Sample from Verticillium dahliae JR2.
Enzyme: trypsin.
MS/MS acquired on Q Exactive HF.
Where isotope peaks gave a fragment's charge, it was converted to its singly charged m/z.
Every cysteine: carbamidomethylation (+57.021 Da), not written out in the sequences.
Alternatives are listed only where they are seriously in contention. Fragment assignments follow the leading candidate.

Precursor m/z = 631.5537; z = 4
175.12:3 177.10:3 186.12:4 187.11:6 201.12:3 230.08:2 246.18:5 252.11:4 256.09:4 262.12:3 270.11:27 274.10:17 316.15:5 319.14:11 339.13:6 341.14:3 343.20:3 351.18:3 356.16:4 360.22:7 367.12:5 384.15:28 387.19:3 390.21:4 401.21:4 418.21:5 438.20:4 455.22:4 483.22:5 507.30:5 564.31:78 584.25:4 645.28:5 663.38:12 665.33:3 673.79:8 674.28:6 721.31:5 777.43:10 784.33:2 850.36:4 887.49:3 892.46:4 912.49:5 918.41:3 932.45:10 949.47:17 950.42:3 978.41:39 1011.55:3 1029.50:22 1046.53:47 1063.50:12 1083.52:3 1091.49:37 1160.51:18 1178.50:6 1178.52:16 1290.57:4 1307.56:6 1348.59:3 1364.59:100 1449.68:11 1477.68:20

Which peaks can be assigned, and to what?
1364.59,b12
564.31,y5
1046.53,y10
978.41,b8
1091.49,b9
384.15,int. PGDN
270.11,int. PGD
1029.50,y10-NH3
1477.68,b13
1160.51,b10-H2O
274.10,int. SEG
949.47,y9
1178.52,b10
1063.50,a9
663.38,y6
1449.68,a13
319.14,int. GFN
932.45,y9-NH3
777.43,y7
673.79,b12-H2O 2+
360.22,y3
187.11,b2
1307.56,b11
674.28,b12-NH3 2+
246.18,y2
507.30,y4
483.22,int. PGDNV
316.15,b3
645.28,b11-H2O 2+
721.31,b6
418.21,int. NVGF
256.09,int. SEG-H2O
850.36,b7
892.46,y8
584.25,b5
387.19,int. LSEG
343.20,y3-NH3
950.42,a8
201.12,int. LS
262.12,int. FN
230.08,int. DN

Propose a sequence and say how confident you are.
SVEMHHEQLSEGLPGDNVGFNVK
Assignment confidence: 0.99

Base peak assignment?
The peak at m/z 1364.59 belongs to b12, i.e. the first 12 residues (SVEMHHEQLSEG), charge 1+.

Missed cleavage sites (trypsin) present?
None present.

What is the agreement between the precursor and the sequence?
A theoretical m/z of 631.5538 puts the error at -0.1 ppm.